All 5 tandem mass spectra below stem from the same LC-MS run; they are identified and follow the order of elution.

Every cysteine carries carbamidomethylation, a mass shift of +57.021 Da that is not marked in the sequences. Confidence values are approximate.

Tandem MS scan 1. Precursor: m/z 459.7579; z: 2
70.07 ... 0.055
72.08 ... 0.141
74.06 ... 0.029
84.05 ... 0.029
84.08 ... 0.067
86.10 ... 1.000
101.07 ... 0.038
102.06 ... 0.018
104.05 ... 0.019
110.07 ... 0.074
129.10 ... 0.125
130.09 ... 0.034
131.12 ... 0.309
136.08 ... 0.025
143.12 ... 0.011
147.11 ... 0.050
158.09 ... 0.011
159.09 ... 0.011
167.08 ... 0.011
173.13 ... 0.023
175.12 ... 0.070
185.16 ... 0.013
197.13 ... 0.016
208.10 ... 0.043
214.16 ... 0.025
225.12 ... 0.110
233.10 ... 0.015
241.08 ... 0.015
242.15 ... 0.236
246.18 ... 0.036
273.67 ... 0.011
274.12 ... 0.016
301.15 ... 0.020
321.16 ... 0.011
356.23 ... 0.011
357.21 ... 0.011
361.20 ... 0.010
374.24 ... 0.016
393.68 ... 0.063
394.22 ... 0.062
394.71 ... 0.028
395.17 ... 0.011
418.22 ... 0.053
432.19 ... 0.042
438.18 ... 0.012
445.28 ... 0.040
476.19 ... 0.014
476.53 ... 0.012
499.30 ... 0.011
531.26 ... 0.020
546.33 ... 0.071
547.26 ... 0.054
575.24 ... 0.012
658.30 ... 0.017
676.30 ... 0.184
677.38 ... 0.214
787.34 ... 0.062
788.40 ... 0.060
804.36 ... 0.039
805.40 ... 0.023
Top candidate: LQMTAQVK (99%)
Bond coverage: 6 of 7
Annotated peaks:
70.07 ... 0.055 <?>
72.08 ... 0.141 <immonium V>
74.06 ... 0.029 <immonium T>
84.05 ... 0.029 <immonium Q-NH3>
84.08 ... 0.067 <immonium K-NH3>
86.10 ... 1.000 <immonium L/I>
101.07 ... 0.038 <immonium Q>
102.06 ... 0.018 <?>
104.05 ... 0.019 <immonium M>
110.07 ... 0.074 <?>
129.10 ... 0.125 <y1-H2O>
130.09 ... 0.034 <y1-NH3>
131.12 ... 0.309 <?>
136.08 ... 0.025 <?>
143.12 ... 0.011 <?>
147.11 ... 0.050 <y1>
158.09 ... 0.011 <?>
159.09 ... 0.011 <?>
167.08 ... 0.011 <?>
173.13 ... 0.023 <?>
175.12 ... 0.070 <?>
185.16 ... 0.013 <?>
197.13 ... 0.016 <?>
208.10 ... 0.043 <?>
214.16 ... 0.025 <a2>
225.12 ... 0.110 <b2-NH3>
233.10 ... 0.015 <internal-MT>
241.08 ... 0.015 <?>
242.15 ... 0.236 <b2>
246.18 ... 0.036 <y2>
273.67 ... 0.011 <y5++>
274.12 ... 0.016 <?>
301.15 ... 0.020 <internal-TAQ>
321.16 ... 0.011 <?>
356.23 ... 0.011 <y3-H2O>
357.21 ... 0.011 <y3-NH3>
361.20 ... 0.010 <?>
374.24 ... 0.016 <y3>
393.68 ... 0.063 <?>
394.22 ... 0.062 <?>
394.71 ... 0.028 <?>
395.17 ... 0.011 <?>
418.22 ... 0.053 <?>
432.19 ... 0.042 <internal-QMTA>
438.18 ... 0.012 <?>
445.28 ... 0.040 <y4>
476.19 ... 0.014 <?>
476.53 ... 0.012 <?>
499.30 ... 0.011 <?>
531.26 ... 0.020 <?>
546.33 ... 0.071 <y5>
547.26 ... 0.054 <?>
575.24 ... 0.012 <?>
658.30 ... 0.017 <?>
676.30 ... 0.184 <?>
677.38 ... 0.214 <?>
787.34 ... 0.062 <?>
788.40 ... 0.060 <y7-NH3>
804.36 ... 0.039 <?>
805.40 ... 0.023 <?>
Apparently also in the isolation window: LQEEGWR (2+), giving y1 at 175.12 | y2 at 361.20 | y3 at 418.22 | y4 at 547.26 | y5 at 676.30 | y6 at 804.36

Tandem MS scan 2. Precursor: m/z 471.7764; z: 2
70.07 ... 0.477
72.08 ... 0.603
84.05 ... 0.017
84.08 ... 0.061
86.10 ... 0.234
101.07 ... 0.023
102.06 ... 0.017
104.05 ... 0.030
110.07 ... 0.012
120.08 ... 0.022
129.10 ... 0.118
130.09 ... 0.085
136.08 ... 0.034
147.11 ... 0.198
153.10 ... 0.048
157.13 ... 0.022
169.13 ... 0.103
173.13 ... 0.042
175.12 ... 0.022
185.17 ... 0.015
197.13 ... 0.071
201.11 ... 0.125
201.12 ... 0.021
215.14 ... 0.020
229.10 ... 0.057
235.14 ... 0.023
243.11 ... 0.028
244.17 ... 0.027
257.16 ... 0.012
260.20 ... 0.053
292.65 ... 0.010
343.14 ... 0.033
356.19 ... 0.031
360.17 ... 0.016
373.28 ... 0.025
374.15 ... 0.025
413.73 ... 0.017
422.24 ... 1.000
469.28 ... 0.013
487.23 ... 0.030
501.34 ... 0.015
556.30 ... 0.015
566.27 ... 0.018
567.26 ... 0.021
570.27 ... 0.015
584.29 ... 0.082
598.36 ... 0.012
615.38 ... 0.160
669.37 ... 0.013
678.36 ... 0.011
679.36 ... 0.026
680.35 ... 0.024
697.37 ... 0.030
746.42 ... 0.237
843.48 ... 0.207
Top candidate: VPMNQLLK (99%)
Bond coverage: 7 of 7
Annotated peaks:
70.07 ... 0.477 <immonium P>
72.08 ... 0.603 <immonium V>
84.05 ... 0.017 <immonium Q-NH3>
84.08 ... 0.061 <immonium K-NH3>
86.10 ... 0.234 <immonium L/I>
101.07 ... 0.023 <immonium Q>
102.06 ... 0.017 <?>
104.05 ... 0.030 <immonium M>
110.07 ... 0.012 <?>
120.08 ... 0.022 <?>
129.10 ... 0.118 <y1-H2O>
130.09 ... 0.085 <y1-NH3>
136.08 ... 0.034 <?>
147.11 ... 0.198 <y1>
153.10 ... 0.048 <?>
157.13 ... 0.022 <?>
169.13 ... 0.103 <a2>
173.13 ... 0.042 <?>
175.12 ... 0.022 <?>
185.17 ... 0.015 <?>
197.13 ... 0.071 <b2>
201.11 ... 0.125 <internal-PM-CO>
201.12 ... 0.021 <?>
215.14 ... 0.020 <?>
229.10 ... 0.057 <internal-PM>
235.14 ... 0.023 <?>
243.11 ... 0.028 <internal-NQ>
244.17 ... 0.027 <?>
257.16 ... 0.012 <?>
260.20 ... 0.053 <y2>
292.65 ... 0.010 <?>
343.14 ... 0.033 <internal-PMN>
356.19 ... 0.031 <internal-NQL>
360.17 ... 0.016 <?>
373.28 ... 0.025 <y3>
374.15 ... 0.025 <internal-MNQ>
413.73 ... 0.017 <y7-NH3++>
422.24 ... 1.000 <y7++>
469.28 ... 0.013 <internal-NQLL>
487.23 ... 0.030 <internal-MNQL>
501.34 ... 0.015 <y4>
556.30 ... 0.015 <?>
566.27 ... 0.018 <?>
567.26 ... 0.021 <?>
570.27 ... 0.015 <b5>
584.29 ... 0.082 <internal-PMNQL>
598.36 ... 0.012 <y5-NH3>
615.38 ... 0.160 <y5>
669.37 ... 0.013 <?>
678.36 ... 0.011 <?>
679.36 ... 0.026 <?>
680.35 ... 0.024 <?>
697.37 ... 0.030 <internal-PMNQLL>
746.42 ... 0.237 <y6>
843.48 ... 0.207 <y7>

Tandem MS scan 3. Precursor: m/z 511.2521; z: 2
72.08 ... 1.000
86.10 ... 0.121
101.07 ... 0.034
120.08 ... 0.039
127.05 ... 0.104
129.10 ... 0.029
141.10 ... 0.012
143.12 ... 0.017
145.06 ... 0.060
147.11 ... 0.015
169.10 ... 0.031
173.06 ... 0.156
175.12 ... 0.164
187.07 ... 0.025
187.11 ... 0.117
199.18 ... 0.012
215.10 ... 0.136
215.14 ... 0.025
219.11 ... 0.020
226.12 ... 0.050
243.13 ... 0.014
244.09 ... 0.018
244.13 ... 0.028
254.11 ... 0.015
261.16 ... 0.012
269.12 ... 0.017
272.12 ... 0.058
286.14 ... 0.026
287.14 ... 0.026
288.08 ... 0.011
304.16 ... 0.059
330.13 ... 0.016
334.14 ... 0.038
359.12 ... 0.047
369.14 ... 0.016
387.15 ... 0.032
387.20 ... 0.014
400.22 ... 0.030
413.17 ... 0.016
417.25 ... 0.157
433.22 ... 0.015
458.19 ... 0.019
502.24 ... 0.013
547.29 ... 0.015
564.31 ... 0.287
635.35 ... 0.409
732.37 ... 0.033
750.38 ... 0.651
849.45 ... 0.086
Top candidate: GDVDAFLER (99%)
Bond coverage: 7 of 8
Annotated peaks:
72.08 ... 1.000 <immonium V>
86.10 ... 0.121 <immonium L/I>
101.07 ... 0.034 <?>
120.08 ... 0.039 <immonium F>
127.05 ... 0.104 <?>
129.10 ... 0.029 <?>
141.10 ... 0.012 <?>
143.12 ... 0.017 <?>
145.06 ... 0.060 <a2>
147.11 ... 0.015 <?>
169.10 ... 0.031 <?>
173.06 ... 0.156 <b2>
175.12 ... 0.164 <y1>
187.07 ... 0.025 <internal-DA>
187.11 ... 0.117 <internal-DV-CO>
199.18 ... 0.012 <?>
215.10 ... 0.136 <internal-DV>
215.14 ... 0.025 <internal-LE-CO>
219.11 ... 0.020 <internal-AF>
226.12 ... 0.050 <?>
243.13 ... 0.014 <internal-LE>
244.09 ... 0.018 <?>
244.13 ... 0.028 <a3>
254.11 ... 0.015 <b3-H2O>
261.16 ... 0.012 <internal-FL>
269.12 ... 0.017 <?>
272.12 ... 0.058 <b3>
286.14 ... 0.026 <internal-VDA>
287.14 ... 0.026 <y2-NH3>
288.08 ... 0.011 <?>
304.16 ... 0.059 <y2>
330.13 ... 0.016 <internal-DVD>
334.14 ... 0.038 <internal-DAF>
359.12 ... 0.047 <?>
369.14 ... 0.016 <b4-H2O>
387.15 ... 0.032 <b4>
387.20 ... 0.014 <?>
400.22 ... 0.030 <y3-NH3>
413.17 ... 0.016 <?>
417.25 ... 0.157 <y3>
433.22 ... 0.015 <?>
458.19 ... 0.019 <b5>
502.24 ... 0.013 <precursor-H2O++>
547.29 ... 0.015 <y4-NH3>
564.31 ... 0.287 <y4>
635.35 ... 0.409 <y5>
732.37 ... 0.033 <y6-H2O>
750.38 ... 0.651 <y6>
849.45 ... 0.086 <y7>

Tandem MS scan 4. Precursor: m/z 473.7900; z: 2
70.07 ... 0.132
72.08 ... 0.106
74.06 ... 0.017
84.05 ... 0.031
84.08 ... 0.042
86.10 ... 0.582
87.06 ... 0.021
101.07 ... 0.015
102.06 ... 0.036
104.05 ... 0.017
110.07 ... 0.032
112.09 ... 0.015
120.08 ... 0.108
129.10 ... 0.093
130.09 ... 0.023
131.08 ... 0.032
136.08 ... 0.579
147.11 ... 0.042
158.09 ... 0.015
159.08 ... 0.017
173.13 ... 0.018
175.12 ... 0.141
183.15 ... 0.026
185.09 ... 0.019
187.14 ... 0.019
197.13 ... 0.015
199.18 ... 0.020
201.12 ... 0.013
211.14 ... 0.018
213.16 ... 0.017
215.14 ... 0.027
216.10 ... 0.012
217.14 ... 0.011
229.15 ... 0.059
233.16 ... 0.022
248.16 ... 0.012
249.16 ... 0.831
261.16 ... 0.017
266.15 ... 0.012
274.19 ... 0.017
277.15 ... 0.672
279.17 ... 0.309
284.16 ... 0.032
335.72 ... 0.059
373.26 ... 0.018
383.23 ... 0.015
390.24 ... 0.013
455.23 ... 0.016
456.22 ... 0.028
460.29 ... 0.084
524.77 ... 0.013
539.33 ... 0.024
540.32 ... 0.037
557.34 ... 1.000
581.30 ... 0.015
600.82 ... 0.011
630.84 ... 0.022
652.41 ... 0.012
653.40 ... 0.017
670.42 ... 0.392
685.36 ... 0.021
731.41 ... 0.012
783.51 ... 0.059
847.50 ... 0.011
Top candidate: YLLPSVVR (99%)
Bond coverage: 7 of 7
Annotated peaks:
70.07 ... 0.132 <immonium P>
72.08 ... 0.106 <immonium V>
74.06 ... 0.017 <?>
84.05 ... 0.031 <?>
84.08 ... 0.042 <?>
86.10 ... 0.582 <immonium L/I>
87.06 ... 0.021 <?>
101.07 ... 0.015 <?>
102.06 ... 0.036 <?>
104.05 ... 0.017 <?>
110.07 ... 0.032 <?>
112.09 ... 0.015 <immonium R-NH3>
120.08 ... 0.108 <?>
129.10 ... 0.093 <?>
130.09 ... 0.023 <?>
131.08 ... 0.032 <?>
136.08 ... 0.579 <immonium Y>
147.11 ... 0.042 <?>
158.09 ... 0.015 <y1-NH3>
159.08 ... 0.017 <?>
173.13 ... 0.018 <?>
175.12 ... 0.141 <y1>
183.15 ... 0.026 <internal-LP-CO>
185.09 ... 0.019 <internal-PS>
187.14 ... 0.019 <?>
197.13 ... 0.015 <?>
199.18 ... 0.020 <?>
201.12 ... 0.013 <?>
211.14 ... 0.018 <internal-LP>
213.16 ... 0.017 <?>
215.14 ... 0.027 <?>
216.10 ... 0.012 <?>
217.14 ... 0.011 <?>
229.15 ... 0.059 <?>
233.16 ... 0.022 <?>
248.16 ... 0.012 <?>
249.16 ... 0.831 <a2>
261.16 ... 0.017 <?>
266.15 ... 0.012 <internal-PSV-H2O>
274.19 ... 0.017 <y2>
277.15 ... 0.672 <b2>
279.17 ... 0.309 <y5++>
284.16 ... 0.032 <internal-PSV>
335.72 ... 0.059 <y6++>
373.26 ... 0.018 <y3>
383.23 ... 0.015 <internal-PSVV>
390.24 ... 0.013 <b3>
455.23 ... 0.016 <?>
456.22 ... 0.028 <?>
460.29 ... 0.084 <y4>
524.77 ... 0.013 <?>
539.33 ... 0.024 <y5-H2O>
540.32 ... 0.037 <y5-NH3>
557.34 ... 1.000 <y5>
581.30 ... 0.015 <?>
600.82 ... 0.011 <?>
630.84 ... 0.022 <?>
652.41 ... 0.012 <y6-H2O>
653.40 ... 0.017 <y6-NH3>
670.42 ... 0.392 <y6>
685.36 ... 0.021 <?>
731.41 ... 0.012 <?>
783.51 ... 0.059 <y7>
847.50 ... 0.011 <?>

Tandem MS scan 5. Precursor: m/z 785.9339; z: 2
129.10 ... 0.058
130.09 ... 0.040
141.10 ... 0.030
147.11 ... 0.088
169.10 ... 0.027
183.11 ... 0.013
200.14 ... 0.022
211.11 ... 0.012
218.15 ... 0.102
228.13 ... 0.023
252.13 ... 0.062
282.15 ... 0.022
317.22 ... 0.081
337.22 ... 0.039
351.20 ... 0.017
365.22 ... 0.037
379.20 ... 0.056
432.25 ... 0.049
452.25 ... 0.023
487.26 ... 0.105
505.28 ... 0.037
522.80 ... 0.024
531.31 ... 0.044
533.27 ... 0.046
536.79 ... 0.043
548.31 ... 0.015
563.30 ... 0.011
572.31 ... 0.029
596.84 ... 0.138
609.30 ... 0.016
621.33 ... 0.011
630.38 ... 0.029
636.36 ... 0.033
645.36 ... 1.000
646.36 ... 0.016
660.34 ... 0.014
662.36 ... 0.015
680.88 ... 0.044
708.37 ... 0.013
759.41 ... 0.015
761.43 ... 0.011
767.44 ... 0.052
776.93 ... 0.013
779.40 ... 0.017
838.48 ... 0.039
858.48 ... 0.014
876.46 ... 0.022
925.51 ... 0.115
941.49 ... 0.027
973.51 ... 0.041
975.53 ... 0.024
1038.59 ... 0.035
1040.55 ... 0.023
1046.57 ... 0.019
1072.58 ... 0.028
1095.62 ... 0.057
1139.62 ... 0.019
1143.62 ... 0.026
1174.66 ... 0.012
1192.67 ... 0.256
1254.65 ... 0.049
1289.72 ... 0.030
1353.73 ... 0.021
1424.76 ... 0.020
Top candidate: [-17.0265]-QVAPPGLSAHVVDVAK (99%)
Bond coverage: 14 of 15
Annotated peaks:
129.10 ... 0.058 <y1-H2O>
130.09 ... 0.040 <y1-NH3>
141.10 ... 0.030 <internal-AP-CO>
147.11 ... 0.088 <y1>
169.10 ... 0.027 <internal-AP>
183.11 ... 0.013 <a2>
200.14 ... 0.022 <y2-H2O>
211.11 ... 0.012 <b2>
218.15 ... 0.102 <y2>
228.13 ... 0.023 <?>
252.13 ... 0.062 <internal-PPG>
282.15 ... 0.022 <b3>
317.22 ... 0.081 <y3>
337.22 ... 0.039 <?>
351.20 ... 0.017 <a4>
365.22 ... 0.037 <internal-VAPP>
379.20 ... 0.056 <b4>
432.25 ... 0.049 <y4>
452.25 ... 0.023 <internal-PPGLS>
487.26 ... 0.105 <?>
505.28 ... 0.037 <a6>
522.80 ... 0.024 <?>
531.31 ... 0.044 <y5>
533.27 ... 0.046 <b6>
536.79 ... 0.043 <?>
548.31 ... 0.015 <y11++>
563.30 ... 0.011 <internal-PGLSAH>
572.31 ... 0.029 <?>
596.84 ... 0.138 <y12++>
609.30 ... 0.016 <?>
621.33 ... 0.011 <?>
630.38 ... 0.029 <y6>
636.36 ... 0.033 <y13-H2O++>
645.36 ... 1.000 <y13++>
646.36 ... 0.016 <b7>
660.34 ... 0.014 <?>
662.36 ... 0.015 <?>
680.88 ... 0.044 <y14++>
708.37 ... 0.013 <?>
759.41 ... 0.015 <?>
761.43 ... 0.011 <?>
767.44 ... 0.052 <y7>
776.93 ... 0.013 <precursor-H2O++>
779.40 ... 0.017 <?>
838.48 ... 0.039 <y8>
858.48 ... 0.014 <?>
876.46 ... 0.022 <?>
925.51 ... 0.115 <y9>
941.49 ... 0.027 <b10>
973.51 ... 0.041 <?>
975.53 ... 0.024 <?>
1038.59 ... 0.035 <y10>
1040.55 ... 0.023 <b11>
1046.57 ... 0.019 <?>
1072.58 ... 0.028 <?>
1095.62 ... 0.057 <y11>
1139.62 ... 0.019 <b12>
1143.62 ... 0.026 <?>
1174.66 ... 0.012 <y12-H2O>
1192.67 ... 0.256 <y12>
1254.65 ... 0.049 <b13>
1289.72 ... 0.030 <y13>
1353.73 ... 0.021 <b14>
1424.76 ... 0.020 <b15>

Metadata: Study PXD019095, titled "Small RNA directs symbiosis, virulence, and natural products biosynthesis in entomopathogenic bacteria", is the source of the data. Sample from Photorhabdus laumondii. The protease here was trypsin. Mass spectrometer: Q Exactive.